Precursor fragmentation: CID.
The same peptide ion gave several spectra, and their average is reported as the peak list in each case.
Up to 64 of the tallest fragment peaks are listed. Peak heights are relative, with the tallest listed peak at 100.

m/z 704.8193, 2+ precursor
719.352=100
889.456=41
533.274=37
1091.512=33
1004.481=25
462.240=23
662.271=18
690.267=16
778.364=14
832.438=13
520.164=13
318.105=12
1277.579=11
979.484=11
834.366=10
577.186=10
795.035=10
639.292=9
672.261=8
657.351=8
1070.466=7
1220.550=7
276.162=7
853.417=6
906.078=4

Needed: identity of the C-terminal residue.
R, that is, arginine.

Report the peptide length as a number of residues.
The peptide is 12 residues long.

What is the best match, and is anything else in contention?
MGESDGIWAWTR
How sure: 0.99

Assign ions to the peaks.
276.162 [y2]; 318.105 [b3]; 462.240 [y3]; 520.164 [b5]; 533.274 [y4]; 577.186 [b6]; 639.292 [y11++]; 662.271 [a7]; 672.261 [b7-H2O]; 690.267 [b7]; 719.352 [y5]; 832.438 [y6]; 889.456 [y7]; 1004.481 [y8]; 1091.512 [y9]; 1220.550 [y10]; 1277.579 [y11]